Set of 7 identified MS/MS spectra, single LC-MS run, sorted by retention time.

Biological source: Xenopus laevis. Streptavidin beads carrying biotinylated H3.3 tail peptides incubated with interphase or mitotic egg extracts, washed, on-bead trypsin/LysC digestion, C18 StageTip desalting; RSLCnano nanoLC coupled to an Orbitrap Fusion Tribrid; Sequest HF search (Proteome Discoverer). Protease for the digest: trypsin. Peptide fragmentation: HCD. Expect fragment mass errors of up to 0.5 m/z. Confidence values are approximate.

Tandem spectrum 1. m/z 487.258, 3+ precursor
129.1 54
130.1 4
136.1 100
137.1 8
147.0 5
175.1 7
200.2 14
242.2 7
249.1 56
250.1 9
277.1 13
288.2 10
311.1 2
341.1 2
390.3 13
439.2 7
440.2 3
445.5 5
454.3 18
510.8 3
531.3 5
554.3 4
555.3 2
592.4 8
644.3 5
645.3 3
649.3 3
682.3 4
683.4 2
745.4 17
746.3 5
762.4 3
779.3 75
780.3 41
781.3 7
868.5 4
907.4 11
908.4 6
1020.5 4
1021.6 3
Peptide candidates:
1) YLYLKPQDYTR, 0.99
Monoisotopic mass: 1458.7507 Da | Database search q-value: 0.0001 | From protein: acetyl-CoA carboxylase (LOC108715603, A0A1L8HZX3)
Ion assignments: y1 (175.1), y3 (439.2), y4 (554.3), y5 (682.3), y6 (779.3), y6(2+) (390.3), y7 (907.4), y7(2+) (454.3), y8 (1020.5), y8(2+) (510.8), y9(2+) (592.4), y10(2+) (649.3), b2 (277.1), b3 (440.2), y6-NH3 (762.4), a2 (249.1), Imm-Y (136.1), y4 iso1 (555.3), y5 iso1 (683.4), y6 iso1 (780.3), y7 iso1 (908.4)

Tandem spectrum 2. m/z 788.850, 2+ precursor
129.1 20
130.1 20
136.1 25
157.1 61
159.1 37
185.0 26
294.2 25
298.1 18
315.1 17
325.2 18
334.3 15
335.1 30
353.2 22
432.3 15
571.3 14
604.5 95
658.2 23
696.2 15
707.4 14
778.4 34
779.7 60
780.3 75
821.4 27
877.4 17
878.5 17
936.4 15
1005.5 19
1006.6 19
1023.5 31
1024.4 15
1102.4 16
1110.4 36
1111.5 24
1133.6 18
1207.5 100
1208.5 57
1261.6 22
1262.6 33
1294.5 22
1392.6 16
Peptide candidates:
1) QGPSPSSDYSNYFK, 0.99
Monoisotopic mass: 1575.6842 Da | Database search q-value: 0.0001
Ion assignments: y2 (294.2), y4 (571.3), y5 (658.2), y6 (821.4), y7 (936.4), y8 (1023.5), y9 (1110.4), y10 (1207.5), y10(2+) (604.5), y11 (1294.5), y12(2+) (696.2), b10 (1006.6), y1-H2O (129.1), y8-H2O (1005.5), b4-NH3 (353.2), b11-H2O (1102.4), precursor-H2O(2+) (780.3), Imm-Y (136.1), y8 iso1 (1024.4), y9 iso1 (1111.5), y10 iso1 (1208.5)

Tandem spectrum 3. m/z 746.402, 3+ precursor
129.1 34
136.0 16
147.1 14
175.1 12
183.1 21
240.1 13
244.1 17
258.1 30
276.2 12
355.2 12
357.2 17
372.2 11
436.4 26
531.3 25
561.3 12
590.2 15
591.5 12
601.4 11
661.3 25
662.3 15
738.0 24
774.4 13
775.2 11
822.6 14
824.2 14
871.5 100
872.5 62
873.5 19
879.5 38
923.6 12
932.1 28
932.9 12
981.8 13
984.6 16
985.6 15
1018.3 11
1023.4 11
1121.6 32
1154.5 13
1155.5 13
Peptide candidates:
1) SSTVGLQETHNVLPLASSQIR, 0.90
Monoisotopic mass: 2236.1812 Da | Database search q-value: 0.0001 | From protein: Conserved oligomeric Golgi complex subunit 1 (cog1.S, A0A1L8EM47)
Ion assignments: y5 (590.2), y6 (661.3), y7 (774.4), y8 (871.5), y8(2+) (436.4), y9 (984.6), y17(2+) (932.1), y18(2+) (981.8), b3 (276.2), b11 (1154.5), b16(2+) (824.2), b3-H2O (258.1), b4-H2O (357.2), a2 (147.1), y1 or b2 (175.1), y8 iso1 (872.5)

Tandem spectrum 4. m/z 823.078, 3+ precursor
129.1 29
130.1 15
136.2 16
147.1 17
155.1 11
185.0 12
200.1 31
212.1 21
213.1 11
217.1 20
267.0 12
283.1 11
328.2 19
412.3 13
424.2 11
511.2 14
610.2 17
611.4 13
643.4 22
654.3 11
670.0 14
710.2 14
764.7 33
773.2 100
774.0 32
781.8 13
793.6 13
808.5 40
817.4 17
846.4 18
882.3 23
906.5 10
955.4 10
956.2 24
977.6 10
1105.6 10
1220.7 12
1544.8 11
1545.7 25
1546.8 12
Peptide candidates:
1) AGAQTEFFAPNIDQMHVVNHIK, 0.99
Monoisotopic mass: 2466.2114 Da | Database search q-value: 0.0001 | From protein: DJ-1/PfpI domain-containing protein (XELAEV_18038698mg, A0A974C6H4)
Ion assignments: y1 (147.1), y4 (511.2), y7 (846.4), y7(2+) (424.2), y8 (977.6), y9 (1105.6), y10 (1220.7), y13 (1544.8), y13(2+) (773.2), y14(2+) (808.5), y15(2+) (882.3), y16(2+) (955.4), b3 (200.1), b4 (328.2), b5-NH3 (412.3), b2 or y1-H2O (129.1), precursor-H2O(3+) (817.4)

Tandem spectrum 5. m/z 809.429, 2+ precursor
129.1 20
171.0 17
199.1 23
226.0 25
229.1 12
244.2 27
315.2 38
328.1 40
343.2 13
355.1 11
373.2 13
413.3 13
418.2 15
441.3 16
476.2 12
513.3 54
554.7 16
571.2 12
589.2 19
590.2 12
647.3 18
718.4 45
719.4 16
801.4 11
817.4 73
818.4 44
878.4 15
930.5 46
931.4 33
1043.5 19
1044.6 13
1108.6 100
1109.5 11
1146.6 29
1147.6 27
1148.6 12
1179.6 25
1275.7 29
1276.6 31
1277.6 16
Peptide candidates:
1) VSGVECLIVANDATVK, 0.99
Monoisotopic mass: 1616.8444 Da | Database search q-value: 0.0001
Ion assignments: y4 (418.2), y6 (647.3), y7 (718.4), y8 (817.4), y9 (930.5), y10 (1043.5), y11 (1146.6), y12 (1275.7), b3 (244.2), b4 (343.2), b8 (801.4), y1-H2O (129.1), y2-NH3 (229.1), y10-H2O(2+) (513.3), b3-H2O (226.0), a4 (315.2), y7 iso1 (719.4), y8 iso1 (818.4), y9 iso1 (931.4), y10 iso1 (1044.6)

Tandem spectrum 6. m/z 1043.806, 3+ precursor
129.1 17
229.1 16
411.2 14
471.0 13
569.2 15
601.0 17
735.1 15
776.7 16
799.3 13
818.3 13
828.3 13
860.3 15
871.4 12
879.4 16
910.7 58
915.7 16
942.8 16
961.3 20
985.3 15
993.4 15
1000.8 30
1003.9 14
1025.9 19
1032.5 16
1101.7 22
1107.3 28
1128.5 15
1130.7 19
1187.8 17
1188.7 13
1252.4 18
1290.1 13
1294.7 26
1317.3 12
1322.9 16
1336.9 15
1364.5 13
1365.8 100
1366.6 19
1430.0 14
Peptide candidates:
1) AAEGAPEEDEEMIESIENLEDMKGHTVR, 0.90
Monoisotopic mass: 3128.3914 Da | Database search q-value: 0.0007 | From protein: DNA replication licensing factor mcm2 (mcm2, P55861)
Ion assignments: y5 (569.2), y7 (828.3), y15(2+) (879.4), y19(2+) (1130.7), y21(2+) (1252.4), y22(2+) (1317.3), y23(2+) (1365.8), y23(3+) (910.7), y25(2+) (1430.0), b11 (1128.5), b17(2+) (915.7)

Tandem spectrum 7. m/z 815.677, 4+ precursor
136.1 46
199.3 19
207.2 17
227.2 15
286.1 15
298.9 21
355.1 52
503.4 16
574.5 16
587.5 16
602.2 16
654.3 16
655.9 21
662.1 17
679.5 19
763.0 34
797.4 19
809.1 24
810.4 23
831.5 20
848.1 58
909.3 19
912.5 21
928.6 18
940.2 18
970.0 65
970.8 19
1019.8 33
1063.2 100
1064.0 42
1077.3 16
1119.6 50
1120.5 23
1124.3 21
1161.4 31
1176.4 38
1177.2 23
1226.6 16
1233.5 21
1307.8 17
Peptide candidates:
1) YAYGLDLILLSVDEGISGYRDDSLQTVKR, 0.90
Monoisotopic mass: 3258.6772 Da | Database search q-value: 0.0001 | From protein: Cytoplasmic tRNA 2-thiolation protein 1 (ctu1, Q05AW7)
Ion assignments: y4 (503.4), y7 (831.5), y13(2+) (763.0), y15(2+) (848.1), y17(2+) (970.0), y18(2+) (1019.8), y19(2+) (1063.2), y20(2+) (1119.6), y21(2+) (1176.4), b8 (909.3), y2-NH3 (286.1), y8-H2O (928.6), y14-H2O(2+) (810.4), a2 (207.2), y16(2+) or b17(2+) (912.5), Imm-Y (136.1)